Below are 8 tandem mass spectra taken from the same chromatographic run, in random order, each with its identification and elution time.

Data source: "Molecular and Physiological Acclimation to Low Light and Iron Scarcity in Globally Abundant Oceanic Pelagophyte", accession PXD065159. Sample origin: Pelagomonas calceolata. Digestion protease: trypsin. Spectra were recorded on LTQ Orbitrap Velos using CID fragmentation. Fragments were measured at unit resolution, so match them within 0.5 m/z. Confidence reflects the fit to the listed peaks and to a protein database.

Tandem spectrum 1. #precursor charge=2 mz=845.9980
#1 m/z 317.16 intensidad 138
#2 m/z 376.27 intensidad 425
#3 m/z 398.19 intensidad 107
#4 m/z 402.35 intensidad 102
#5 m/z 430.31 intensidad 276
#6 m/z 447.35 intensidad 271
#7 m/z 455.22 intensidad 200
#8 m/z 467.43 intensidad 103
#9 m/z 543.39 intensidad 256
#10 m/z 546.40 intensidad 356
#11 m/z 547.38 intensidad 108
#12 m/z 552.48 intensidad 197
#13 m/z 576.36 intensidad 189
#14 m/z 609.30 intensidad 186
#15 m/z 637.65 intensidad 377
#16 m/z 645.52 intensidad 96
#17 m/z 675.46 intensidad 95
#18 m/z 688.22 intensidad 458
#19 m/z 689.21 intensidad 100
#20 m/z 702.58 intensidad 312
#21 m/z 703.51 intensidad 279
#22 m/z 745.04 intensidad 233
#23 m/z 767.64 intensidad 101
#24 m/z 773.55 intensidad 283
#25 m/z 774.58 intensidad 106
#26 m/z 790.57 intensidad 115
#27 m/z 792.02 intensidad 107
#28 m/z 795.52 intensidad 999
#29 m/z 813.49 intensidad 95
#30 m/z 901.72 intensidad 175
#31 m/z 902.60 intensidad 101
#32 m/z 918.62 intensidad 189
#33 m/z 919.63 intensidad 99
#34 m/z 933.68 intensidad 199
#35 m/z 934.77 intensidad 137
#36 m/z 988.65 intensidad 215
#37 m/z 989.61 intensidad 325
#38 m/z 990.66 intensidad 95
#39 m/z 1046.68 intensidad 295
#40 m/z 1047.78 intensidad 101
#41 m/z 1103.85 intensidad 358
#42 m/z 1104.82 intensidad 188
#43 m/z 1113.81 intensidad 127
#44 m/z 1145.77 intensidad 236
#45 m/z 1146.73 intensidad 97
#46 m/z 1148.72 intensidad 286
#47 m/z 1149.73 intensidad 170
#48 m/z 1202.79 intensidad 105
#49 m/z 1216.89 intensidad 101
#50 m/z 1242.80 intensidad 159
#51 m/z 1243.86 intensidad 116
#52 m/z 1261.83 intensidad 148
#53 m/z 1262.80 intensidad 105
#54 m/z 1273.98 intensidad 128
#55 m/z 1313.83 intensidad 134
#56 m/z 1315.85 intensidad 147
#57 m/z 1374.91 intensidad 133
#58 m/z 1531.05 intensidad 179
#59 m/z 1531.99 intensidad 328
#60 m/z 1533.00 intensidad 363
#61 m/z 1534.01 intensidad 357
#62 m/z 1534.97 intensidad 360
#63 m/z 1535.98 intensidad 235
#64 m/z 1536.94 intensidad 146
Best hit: [TMT6plex]-SLLC[Carbamidomethyl]SGAAGVGIK[TMT6plex] (99%)
Assignments:
317.16 → b1
376.27 → y1
402.35 → a2
430.31 → b2
543.39 → b3
546.40 → y3
547.38 → y3 13C
645.52 → y4
675.46 → a4
688.22 → y12^2
702.58 → y5
703.51 → b4
773.55 → y6
774.58 → y6 13C
790.57 → b5
901.72 → y8
902.60 → y8 13C
918.62 → b7
919.63 → b7 13C
988.65 → y9
989.61 → b8
990.66 → b8 13C
1046.68 → b9
1047.78 → b9 13C
1145.77 → b10
1146.73 → b10 13C
1148.72 → y10
1149.73 → y10 13C
1202.79 → b11
1261.83 → y11
1262.80 → y11 13C
1315.85 → b12
1374.91 → y12
Elution time: 52.8 minutes

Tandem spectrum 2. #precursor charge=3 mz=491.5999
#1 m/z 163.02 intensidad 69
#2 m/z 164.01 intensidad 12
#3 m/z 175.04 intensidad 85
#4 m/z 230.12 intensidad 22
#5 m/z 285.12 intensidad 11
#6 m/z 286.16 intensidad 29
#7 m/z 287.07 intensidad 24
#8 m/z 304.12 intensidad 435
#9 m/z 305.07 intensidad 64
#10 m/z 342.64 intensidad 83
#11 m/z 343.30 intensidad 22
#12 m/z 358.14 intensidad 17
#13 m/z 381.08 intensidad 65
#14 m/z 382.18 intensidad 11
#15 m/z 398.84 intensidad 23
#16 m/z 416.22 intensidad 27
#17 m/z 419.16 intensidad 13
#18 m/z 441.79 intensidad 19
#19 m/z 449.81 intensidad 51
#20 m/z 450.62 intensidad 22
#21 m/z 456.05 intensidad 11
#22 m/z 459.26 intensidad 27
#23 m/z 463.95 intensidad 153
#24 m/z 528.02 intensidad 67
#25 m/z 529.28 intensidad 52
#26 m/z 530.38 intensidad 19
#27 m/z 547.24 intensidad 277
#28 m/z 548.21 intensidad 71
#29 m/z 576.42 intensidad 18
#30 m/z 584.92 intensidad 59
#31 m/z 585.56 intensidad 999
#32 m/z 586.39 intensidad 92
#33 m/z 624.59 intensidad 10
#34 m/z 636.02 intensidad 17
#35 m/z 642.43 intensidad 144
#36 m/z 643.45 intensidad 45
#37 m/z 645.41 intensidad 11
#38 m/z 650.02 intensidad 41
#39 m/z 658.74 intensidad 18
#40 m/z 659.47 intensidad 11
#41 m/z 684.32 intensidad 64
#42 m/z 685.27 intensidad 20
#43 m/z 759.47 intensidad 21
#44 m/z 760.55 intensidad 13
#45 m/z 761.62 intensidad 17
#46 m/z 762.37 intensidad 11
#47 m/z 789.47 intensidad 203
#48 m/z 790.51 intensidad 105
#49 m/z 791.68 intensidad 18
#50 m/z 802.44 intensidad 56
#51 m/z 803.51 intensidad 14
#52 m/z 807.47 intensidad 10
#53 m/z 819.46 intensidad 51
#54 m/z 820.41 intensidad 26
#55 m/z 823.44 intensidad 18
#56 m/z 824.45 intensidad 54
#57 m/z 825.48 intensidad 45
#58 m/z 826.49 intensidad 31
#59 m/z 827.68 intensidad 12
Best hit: [TMT6plex]-WLLFHGADER (99%)
Assignments:
175.04 → y1
286.16 → y2-H2O
304.12 → y2
342.64 → y6^2
463.95 → b5^2
528.02 → b7^2
547.24 → y5
548.21 → y5 13C
585.56 → b8^2
642.43 → b3
643.45 → b3 13C
650.02 → b9^2
684.32 → y6
685.27 → y6 13C
789.47 → b4
790.51 → b4 13C
Elution time: 55.8 minutes

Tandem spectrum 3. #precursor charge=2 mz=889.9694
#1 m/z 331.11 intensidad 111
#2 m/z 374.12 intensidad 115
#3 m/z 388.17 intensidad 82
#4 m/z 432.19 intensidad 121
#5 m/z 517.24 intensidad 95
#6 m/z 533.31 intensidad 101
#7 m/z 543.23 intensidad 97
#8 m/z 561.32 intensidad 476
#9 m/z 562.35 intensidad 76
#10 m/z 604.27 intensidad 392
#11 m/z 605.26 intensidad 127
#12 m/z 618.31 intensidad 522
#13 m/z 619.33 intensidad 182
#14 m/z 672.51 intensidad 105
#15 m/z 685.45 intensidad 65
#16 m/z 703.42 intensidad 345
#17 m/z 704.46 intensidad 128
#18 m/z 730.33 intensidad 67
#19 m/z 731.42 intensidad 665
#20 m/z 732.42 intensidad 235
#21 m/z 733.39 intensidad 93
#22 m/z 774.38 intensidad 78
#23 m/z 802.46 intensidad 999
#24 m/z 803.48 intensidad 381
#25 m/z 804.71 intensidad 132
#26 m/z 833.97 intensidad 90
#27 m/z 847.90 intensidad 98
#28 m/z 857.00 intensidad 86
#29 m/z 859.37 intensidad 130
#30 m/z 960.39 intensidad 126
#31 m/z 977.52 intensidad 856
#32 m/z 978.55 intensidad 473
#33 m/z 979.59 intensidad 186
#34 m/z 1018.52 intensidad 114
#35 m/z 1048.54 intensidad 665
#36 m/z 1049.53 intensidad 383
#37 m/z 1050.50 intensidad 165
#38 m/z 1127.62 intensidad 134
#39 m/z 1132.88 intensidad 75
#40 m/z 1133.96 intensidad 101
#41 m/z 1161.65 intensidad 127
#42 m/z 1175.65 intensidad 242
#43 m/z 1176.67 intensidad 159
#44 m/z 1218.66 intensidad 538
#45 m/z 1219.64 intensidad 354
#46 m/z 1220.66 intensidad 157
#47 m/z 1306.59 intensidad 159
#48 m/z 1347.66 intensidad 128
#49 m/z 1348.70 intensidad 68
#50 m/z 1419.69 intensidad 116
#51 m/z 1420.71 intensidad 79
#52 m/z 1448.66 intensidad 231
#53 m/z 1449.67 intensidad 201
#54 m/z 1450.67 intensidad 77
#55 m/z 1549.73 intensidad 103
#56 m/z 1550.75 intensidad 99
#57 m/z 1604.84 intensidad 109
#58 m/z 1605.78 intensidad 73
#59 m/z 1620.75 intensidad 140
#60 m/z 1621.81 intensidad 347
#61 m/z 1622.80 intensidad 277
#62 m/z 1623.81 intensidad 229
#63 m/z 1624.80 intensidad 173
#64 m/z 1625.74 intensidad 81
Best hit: [TMT6plex]-TTEGIAPFEMIGQR (99%)
Assignments:
331.11 → b1
432.19 → b2
533.31 → a3
543.23 → b3-H2O
561.32 → b3
562.35 → b3 13C
604.27 → y5
605.26 → y5 13C
618.31 → b4
619.33 → b4 13C
703.42 → a5
731.42 → b5
732.42 → b5 13C
733.39 → y6
774.38 → a6
802.46 → b6
803.48 → b6 13C
960.39 → y8-NH3
977.52 → y8
978.55 → y8 13C
1048.54 → y9
1049.53 → y9 13C
1161.65 → y10
1175.65 → b9
1176.67 → b9 13C
1218.66 → y11
1219.64 → y11 13C
1306.59 → b10
1347.66 → y12
1348.70 → y12 13C
1419.69 → b11
1420.71 → b11 13C
1448.66 → y13
1449.67 → y13 13C
1604.84 → b13
1605.78 → b13 13C
Elution time: 58.7 minutes

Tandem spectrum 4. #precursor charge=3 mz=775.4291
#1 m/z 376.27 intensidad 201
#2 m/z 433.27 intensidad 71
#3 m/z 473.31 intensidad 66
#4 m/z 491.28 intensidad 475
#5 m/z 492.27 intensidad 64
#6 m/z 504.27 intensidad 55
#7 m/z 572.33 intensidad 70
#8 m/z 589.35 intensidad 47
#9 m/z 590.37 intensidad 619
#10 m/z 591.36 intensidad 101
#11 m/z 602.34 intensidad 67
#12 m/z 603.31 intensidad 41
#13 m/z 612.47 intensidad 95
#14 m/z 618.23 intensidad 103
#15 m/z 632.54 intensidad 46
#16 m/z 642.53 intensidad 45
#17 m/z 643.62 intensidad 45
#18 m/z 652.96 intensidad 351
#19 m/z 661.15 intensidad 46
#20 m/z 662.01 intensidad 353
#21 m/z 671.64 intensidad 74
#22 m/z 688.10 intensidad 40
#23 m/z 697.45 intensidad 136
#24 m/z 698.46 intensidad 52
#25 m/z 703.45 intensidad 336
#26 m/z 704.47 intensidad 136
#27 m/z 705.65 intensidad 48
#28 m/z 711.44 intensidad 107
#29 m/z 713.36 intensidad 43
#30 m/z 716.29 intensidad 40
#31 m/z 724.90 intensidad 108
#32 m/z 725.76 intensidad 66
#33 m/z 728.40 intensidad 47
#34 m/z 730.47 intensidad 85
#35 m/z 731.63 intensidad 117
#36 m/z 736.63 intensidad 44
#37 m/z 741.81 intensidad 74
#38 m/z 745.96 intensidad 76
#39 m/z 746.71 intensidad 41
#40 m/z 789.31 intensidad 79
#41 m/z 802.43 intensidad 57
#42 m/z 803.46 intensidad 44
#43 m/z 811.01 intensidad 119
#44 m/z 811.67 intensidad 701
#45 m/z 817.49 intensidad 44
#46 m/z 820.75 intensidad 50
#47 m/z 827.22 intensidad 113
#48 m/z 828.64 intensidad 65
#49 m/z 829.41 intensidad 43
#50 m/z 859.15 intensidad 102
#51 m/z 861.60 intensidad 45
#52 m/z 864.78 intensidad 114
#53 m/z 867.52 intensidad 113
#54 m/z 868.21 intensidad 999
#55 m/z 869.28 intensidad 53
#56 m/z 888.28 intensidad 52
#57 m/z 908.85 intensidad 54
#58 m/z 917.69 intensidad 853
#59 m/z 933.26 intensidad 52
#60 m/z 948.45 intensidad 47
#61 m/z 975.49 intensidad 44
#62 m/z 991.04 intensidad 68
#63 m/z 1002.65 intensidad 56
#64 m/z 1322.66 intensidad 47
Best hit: [Acetyl]-ASFAGSSK[TMT6plex]DTVADLLVDK[TMT6plex] (99%)
Assignments:
376.27 → y1
473.31 → y2-H2O
491.28 → y2
492.27 → y2 13C
504.27 → b8^2
572.33 → y3-H2O
590.37 → y3
591.36 → y3 13C
612.47 → b10^2
652.96 → b11-H2O^2
662.01 → b11^2
697.45 → b12^2
703.45 → y4
704.47 → y4 13C
811.67 → b14^2
859.15 → b15-H2O^2
868.21 → b15^2
917.69 → b16^2
1002.65 → y7
1322.66 → b11
Elution time: 66.9 minutes

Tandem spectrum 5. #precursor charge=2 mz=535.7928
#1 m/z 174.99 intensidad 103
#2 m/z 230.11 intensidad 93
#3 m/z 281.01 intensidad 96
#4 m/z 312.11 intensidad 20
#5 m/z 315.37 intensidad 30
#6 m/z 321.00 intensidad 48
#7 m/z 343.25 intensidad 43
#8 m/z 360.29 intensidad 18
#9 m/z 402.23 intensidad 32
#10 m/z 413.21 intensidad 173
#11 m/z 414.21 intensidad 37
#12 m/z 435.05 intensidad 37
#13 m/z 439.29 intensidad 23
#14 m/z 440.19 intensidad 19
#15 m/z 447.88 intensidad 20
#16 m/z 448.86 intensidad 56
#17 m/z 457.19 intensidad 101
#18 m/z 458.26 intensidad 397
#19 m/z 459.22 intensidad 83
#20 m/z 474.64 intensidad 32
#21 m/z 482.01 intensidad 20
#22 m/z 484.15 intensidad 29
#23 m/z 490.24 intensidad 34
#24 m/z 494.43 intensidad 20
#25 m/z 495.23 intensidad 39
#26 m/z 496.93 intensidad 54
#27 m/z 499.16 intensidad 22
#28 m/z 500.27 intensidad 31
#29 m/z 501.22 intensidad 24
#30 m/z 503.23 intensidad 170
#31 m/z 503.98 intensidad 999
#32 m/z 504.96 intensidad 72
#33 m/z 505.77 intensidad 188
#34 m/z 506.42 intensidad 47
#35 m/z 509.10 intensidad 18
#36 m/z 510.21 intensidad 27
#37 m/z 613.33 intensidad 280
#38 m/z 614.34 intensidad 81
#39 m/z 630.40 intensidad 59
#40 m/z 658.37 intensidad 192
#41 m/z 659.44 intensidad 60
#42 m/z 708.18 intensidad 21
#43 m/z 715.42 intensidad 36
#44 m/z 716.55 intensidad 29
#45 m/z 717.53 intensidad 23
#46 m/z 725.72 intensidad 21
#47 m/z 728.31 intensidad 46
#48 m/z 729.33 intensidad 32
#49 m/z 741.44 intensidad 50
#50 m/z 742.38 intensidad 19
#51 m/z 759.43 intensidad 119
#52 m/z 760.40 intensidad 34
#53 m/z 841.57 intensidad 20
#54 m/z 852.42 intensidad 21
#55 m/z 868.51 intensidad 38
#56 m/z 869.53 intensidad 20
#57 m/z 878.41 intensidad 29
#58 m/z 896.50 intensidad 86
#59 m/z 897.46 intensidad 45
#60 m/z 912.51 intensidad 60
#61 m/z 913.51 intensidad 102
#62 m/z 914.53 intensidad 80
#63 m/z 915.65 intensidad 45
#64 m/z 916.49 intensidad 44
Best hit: [TMT6plex]-LDAETHR (95%)
Assignments:
174.99 → y1
312.11 → y2
343.25 → b1
413.21 → y3
414.21 → y3 13C
458.26 → b2
459.22 → b2 13C
613.33 → y5
614.34 → y5 13C
630.40 → a4
658.37 → b4
659.44 → b4 13C
728.31 → y6
741.44 → b5-H2O
759.43 → b5
760.40 → b5 13C
868.51 → a6
878.41 → b6-H2O
896.50 → b6
897.46 → b6 13C
Elution time: 25.9 minutes

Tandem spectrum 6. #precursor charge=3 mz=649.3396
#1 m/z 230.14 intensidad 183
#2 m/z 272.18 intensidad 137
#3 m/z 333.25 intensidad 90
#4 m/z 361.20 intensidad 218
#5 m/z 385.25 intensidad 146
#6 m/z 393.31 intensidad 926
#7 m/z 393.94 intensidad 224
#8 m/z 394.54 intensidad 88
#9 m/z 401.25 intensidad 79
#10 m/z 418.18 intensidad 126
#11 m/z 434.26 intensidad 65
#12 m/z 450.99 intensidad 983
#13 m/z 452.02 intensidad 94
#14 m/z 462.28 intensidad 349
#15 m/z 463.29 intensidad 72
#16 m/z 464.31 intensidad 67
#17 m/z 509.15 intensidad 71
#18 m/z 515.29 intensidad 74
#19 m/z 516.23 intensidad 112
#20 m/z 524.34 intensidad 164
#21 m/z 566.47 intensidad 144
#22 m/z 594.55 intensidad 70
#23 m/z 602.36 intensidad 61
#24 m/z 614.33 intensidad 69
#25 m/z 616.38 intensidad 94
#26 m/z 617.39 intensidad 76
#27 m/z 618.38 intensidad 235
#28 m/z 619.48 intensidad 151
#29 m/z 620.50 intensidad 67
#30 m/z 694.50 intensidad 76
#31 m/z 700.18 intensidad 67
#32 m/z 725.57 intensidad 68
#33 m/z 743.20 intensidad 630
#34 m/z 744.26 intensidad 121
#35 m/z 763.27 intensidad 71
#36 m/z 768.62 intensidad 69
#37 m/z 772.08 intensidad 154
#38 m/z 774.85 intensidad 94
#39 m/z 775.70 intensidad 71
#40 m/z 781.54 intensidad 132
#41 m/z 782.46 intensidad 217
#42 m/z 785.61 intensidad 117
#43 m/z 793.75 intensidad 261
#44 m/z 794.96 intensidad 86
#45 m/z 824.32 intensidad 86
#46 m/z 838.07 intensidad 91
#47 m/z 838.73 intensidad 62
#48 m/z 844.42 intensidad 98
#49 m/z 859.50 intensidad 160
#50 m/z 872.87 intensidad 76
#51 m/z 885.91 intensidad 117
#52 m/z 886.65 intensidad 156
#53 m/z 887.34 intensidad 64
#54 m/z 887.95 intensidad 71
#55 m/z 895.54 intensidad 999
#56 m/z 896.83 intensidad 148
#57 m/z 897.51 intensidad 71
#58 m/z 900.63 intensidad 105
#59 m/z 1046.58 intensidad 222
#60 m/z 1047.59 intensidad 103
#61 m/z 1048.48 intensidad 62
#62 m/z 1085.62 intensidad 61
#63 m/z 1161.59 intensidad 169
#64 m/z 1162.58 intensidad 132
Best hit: [TMT6plex]-MTPSPTSDDMLRIPR (99%)
Assignments:
272.18 → y2
333.25 → a1
361.20 → b1
385.25 → y3
393.31 → y6^2
450.99 → y7^2
462.28 → b2
463.29 → b2 13C
602.36 → y10^2
618.38 → a4
743.20 → y13^2
781.54 → b12^2
785.61 → y6
793.75 → y14^2
838.07 → b13^2
844.42 → b6
886.65 → b14^2
900.63 → y7
1046.58 → b8
1047.59 → b8 13C
1085.62 → y9-NH3
1161.59 → b9
1162.58 → b9 13C
Elution time: 49.0 minutes

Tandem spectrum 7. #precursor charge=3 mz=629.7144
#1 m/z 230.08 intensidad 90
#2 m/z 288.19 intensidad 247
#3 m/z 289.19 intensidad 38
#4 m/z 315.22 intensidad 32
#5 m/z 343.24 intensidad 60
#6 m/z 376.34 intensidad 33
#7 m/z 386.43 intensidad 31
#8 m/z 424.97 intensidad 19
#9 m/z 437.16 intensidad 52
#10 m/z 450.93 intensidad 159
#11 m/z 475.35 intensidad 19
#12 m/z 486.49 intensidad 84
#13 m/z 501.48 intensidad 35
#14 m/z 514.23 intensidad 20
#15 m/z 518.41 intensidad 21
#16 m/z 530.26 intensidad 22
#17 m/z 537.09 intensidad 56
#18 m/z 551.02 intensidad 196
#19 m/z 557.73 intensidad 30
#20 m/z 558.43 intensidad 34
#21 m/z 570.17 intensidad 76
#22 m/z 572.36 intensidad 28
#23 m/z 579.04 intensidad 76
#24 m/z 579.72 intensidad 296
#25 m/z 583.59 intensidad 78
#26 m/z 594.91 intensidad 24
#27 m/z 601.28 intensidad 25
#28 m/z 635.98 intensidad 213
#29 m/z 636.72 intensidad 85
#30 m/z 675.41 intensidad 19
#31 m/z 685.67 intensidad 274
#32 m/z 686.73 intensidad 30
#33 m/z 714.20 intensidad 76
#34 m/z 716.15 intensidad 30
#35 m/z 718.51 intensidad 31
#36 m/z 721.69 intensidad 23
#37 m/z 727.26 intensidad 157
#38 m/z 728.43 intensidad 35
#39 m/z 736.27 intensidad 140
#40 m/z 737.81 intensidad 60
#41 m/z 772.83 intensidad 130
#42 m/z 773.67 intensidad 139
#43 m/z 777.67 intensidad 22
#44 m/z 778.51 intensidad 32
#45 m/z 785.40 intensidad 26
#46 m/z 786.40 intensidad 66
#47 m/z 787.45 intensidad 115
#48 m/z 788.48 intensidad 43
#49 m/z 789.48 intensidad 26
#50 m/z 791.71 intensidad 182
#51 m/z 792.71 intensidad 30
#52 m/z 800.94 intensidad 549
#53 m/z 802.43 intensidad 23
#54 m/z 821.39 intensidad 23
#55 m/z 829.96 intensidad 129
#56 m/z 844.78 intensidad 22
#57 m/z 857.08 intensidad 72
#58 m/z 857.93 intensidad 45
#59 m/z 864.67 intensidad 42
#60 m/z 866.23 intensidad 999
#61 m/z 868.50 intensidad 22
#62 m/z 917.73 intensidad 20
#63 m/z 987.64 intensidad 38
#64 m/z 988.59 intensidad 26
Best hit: [TMT6plex]-IAK[TMT6plex]EAEGIVTELR (99%)
Assignments:
288.19 → y2
315.22 → a1
343.24 → b1
450.93 → b4^2
486.49 → b5^2
518.41 → y4
551.02 → b6^2
579.72 → b7^2
635.98 → b8^2
685.67 → b9^2
736.27 → b10^2
772.83 → y12^2
787.45 → y7
788.48 → y7 13C
791.71 → b11-H2O^2
800.94 → b11^2
857.08 → b12^2
987.64 → y9
988.59 → y9 13C
Elution time: 58.9 minutes

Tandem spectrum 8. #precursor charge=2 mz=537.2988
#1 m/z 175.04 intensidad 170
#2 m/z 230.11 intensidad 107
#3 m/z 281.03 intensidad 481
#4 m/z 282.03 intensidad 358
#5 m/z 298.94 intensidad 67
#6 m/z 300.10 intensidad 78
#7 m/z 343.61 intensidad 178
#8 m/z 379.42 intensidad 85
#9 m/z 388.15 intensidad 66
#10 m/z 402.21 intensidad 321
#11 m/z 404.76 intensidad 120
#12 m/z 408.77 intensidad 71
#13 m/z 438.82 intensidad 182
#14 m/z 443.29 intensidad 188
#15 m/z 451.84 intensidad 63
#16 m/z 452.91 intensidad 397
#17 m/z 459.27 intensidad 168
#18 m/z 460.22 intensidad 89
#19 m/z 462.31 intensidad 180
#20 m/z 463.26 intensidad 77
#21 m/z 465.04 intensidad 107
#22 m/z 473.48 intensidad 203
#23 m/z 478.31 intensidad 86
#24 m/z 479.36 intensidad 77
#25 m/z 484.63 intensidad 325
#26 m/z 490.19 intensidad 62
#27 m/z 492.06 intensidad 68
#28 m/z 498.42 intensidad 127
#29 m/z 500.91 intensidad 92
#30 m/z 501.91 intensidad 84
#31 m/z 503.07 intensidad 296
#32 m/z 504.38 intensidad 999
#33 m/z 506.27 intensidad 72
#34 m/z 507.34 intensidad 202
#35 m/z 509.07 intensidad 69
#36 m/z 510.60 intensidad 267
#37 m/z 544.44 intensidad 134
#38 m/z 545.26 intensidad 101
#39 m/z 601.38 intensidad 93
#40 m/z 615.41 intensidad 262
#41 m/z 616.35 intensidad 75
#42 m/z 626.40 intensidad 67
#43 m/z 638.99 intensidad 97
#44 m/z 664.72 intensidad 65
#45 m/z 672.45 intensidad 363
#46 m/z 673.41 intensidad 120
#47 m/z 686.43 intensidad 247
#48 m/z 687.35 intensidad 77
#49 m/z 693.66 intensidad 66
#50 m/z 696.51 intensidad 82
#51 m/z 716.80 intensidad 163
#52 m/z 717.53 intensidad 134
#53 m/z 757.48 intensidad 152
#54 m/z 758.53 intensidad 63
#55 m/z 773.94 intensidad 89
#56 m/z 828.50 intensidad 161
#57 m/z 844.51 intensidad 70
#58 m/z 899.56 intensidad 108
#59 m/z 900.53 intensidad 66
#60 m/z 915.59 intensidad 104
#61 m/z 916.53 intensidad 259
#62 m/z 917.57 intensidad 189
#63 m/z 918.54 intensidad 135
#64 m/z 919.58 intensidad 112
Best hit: [TMT6plex]-GDAAAAAAAR (99%)
Assignments:
175.04 → y1
388.15 → y4
402.21 → b2
459.27 → y5
544.44 → b4
601.38 → y7
615.41 → b5
616.35 → b5 13C
672.45 → y8
673.41 → y8 13C
686.43 → b6
687.35 → b6 13C
757.48 → b7
758.53 → b7 13C
828.50 → b8
899.56 → b9
900.53 → b9 13C
Elution time: 24.2 minutes